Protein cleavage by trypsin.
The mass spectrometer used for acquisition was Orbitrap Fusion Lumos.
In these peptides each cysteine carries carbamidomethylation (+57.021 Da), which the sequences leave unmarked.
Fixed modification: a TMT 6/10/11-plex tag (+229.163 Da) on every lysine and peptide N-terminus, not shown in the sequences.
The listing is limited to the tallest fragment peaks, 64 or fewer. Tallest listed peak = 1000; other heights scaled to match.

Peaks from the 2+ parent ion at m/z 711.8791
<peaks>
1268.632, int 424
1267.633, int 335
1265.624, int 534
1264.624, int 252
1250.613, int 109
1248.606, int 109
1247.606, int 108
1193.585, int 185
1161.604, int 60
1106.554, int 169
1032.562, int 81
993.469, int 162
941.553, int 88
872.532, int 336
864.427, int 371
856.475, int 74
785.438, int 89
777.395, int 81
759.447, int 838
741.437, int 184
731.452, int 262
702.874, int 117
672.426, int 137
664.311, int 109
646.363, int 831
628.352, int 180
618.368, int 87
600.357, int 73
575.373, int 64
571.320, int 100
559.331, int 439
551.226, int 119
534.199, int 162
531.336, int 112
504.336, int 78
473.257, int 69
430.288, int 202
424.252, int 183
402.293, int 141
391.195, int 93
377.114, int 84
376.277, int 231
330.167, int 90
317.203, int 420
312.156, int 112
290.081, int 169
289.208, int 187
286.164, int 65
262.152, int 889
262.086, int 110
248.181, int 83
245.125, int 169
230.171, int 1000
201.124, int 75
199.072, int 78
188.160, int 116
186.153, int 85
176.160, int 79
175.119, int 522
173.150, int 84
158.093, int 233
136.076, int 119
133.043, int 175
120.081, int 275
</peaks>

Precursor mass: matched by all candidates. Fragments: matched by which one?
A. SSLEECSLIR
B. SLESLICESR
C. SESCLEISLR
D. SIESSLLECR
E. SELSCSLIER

The answer is B.

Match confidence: 0.99
Fragment matches: {"immonium C(cam)": 133.04, "y1-NH3": 158.09, "y1": 175.12, "internal-SL": 201.12, "cleaved tag": 230.17, "y2-NH3": 245.13, "internal-CE-CO": 262.09, "y2": 262.15, "a1": 289.21, "internal-CE": 290.08, "internal-LES-H2O": 312.16, "b1": 317.20, "internal-LES": 330.17, "internal-CES": 377.11, "y3": 391.20, "a2": 402.29, "b2": 430.29, "a3": 531.34, "y4-NH3": 534.20, "y4": 551.23, "b3": 559.33, "a4": 618.37, "b4-H2O": 628.35, "b4": 646.36, "y5": 664.31, "prec-H2O^2": 702.87, "a5": 731.45, "b5-H2O": 741.44, "b5": 759.45, "y6": 777.40, "y7": 864.43, "b6": 872.53, "y8": 993.47, "b7": 1032.56, "y9": 1106.55, "b8": 1161.60}